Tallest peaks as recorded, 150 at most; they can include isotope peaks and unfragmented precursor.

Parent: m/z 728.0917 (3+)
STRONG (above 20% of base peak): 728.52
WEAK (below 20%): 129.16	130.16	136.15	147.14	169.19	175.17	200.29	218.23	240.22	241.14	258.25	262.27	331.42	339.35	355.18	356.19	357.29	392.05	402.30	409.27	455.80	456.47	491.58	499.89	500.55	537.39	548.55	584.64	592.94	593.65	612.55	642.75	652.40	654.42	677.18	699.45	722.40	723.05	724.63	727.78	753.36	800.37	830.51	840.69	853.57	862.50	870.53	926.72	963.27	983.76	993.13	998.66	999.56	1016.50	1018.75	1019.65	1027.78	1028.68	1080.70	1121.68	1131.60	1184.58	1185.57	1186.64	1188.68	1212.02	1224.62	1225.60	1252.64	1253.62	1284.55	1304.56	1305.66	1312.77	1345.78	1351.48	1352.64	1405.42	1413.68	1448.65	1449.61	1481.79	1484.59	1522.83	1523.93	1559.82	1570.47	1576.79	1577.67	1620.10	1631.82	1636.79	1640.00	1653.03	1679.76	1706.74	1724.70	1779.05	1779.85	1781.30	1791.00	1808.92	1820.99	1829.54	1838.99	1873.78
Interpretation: KEVFRPLKPAGEVDLTALAK
Conf.: very strong
Calculated monoisotopic mass: 2181.2521 Da
Explained intensity: 21%
Assignments: 147.14 y1 | 218.23 y2 | 331.42 y3 | 402.30 y4 | 830.51 y8 | 1016.50 y10 | 1184.58 y12 | 592.94 y12++ | 1312.77 y13 | 963.27 y18++ | 642.75 y18+++ | 1027.78 y19++ | 258.25 b2 | 357.29 b3 | 870.53 b7 | 998.66 b8 | 548.55 b9++ | 612.55 b11++ | 677.18 b12++ | 840.69 b15++ | 926.72 b17++ | 1018.75 b19++ | 129.16 y1-H2O | 200.29 y2-H2O | 240.22 b2-H2O | 339.35 b3-H2O | 853.57 b7-NH3 | 722.40 precursor-H2O+++ | 1185.57 y12 isotope

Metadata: Sample species: Mus musculus. The study maps proteins that bind the glutamate receptor delta-1 (GluD1) at developing synapses, to explain how it organises inhibitory synapses. GluD1 was immunoprecipitated from synaptic membrane fractions of postnatal day 15 mouse brains in three independent replicates, each compared with a control pull-down using total rabbit IgG. The sample: strain: Swiss; material: brain synaptic membrane fraction; time: postnatal day 15; extract: immunoprecipitation, on-bead tryptic digest. The proteins underwent trypsin digestion. Instrument: Orbitrap Fusion Lumos; fragmentation: HCD. Fragment m/z values are accurate only to about 0.5.